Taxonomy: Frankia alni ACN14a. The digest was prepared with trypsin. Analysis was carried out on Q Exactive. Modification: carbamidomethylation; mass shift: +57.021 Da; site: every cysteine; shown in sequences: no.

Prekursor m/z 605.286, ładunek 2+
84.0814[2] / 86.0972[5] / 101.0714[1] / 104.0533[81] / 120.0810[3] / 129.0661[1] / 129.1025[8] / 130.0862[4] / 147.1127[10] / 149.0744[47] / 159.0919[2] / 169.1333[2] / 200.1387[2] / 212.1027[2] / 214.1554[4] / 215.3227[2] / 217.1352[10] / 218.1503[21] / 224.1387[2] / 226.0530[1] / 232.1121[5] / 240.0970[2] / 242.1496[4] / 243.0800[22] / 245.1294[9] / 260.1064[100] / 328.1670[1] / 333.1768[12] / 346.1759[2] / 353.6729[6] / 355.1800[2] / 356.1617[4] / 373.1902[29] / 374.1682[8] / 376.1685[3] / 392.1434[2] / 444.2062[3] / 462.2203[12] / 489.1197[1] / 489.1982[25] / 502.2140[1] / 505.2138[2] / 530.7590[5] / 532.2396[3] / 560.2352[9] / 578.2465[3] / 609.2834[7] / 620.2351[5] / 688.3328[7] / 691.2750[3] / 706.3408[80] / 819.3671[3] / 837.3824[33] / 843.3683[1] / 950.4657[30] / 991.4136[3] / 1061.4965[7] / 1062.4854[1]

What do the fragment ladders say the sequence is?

The precursor m/z of 605.286 at charge 2+ translates to a neutral mass of 1208.557 Da.

The y ladder begins at 19.018 (water plus a proton) and is read from the C-terminus:
y1 147.1127: +128.0949 = K
y2 218.1503: +71.0376 = A
y3 333.1768: +115.0265 = D
y4 462.2203: +129.0435 = E
y5 609.2834: +147.0631 = F
y6 706.3408: +97.0574 = P
y7 837.3824: +131.0416 = M
y8 950.4657: +113.0833 = L/I
Beyond the last y ion, up to the whole peptide (MH+): 259.10 = a gap, perhaps C(+57.02) + V, or M + Q

b series, N-terminal end first, starting from the mass of a proton (1.007):
b2 260.1064: +259.0991 = a gap, perhaps C(+57.02) + V, or M + Q
b3 373.1902: +113.0838 = L/I

So far the sequence reads [259.0991]LMPFEDAK, with masses in place of the unread parts. Mass does not tell L from I, so L stands for either.

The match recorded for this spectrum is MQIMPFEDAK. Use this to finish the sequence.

MQ weighs 259.099, for the gap of 259.0991.
Its calculated mass is 1208.557 Da, and the precursor gives 1208.557.

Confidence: 0.99
Ions assigned: 84.08 -> imm(K-17); 86.10 -> imm(L/I); 101.07 -> imm(Q); 104.05 -> imm(M); 120.08 -> imm(F); 129.10 -> y1-18; 130.09 -> y1-17; 147.11 -> y1; 200.14 -> y2-18; 214.16 -> int(QI-28); 217.14 -> int(PF-28); 218.15 -> y2; 232.11 -> a2; 242.15 -> int(QI); 243.08 -> b2-17; 245.13 -> int(PF); 260.11 -> b2; 333.18 -> y3; 353.67 -> y6^2; 355.18 -> b3-18; 356.16 -> b3-17; 373.19 -> b3; 374.17 -> int(PFE); 376.17 -> int(MPF); 392.14 -> int(FED); 444.21 -> y4-18; 462.22 -> y4; 489.20 -> int(PFED); 505.21 -> int(MPFE); 530.76 -> y9-18^2; 560.24 -> int(PFEDA); 609.28 -> y5; 688.33 -> y6-18; 706.34 -> y6; 819.37 -> y7-18; 837.38 -> y7; 950.47 -> y8; 1061.50 -> y9-17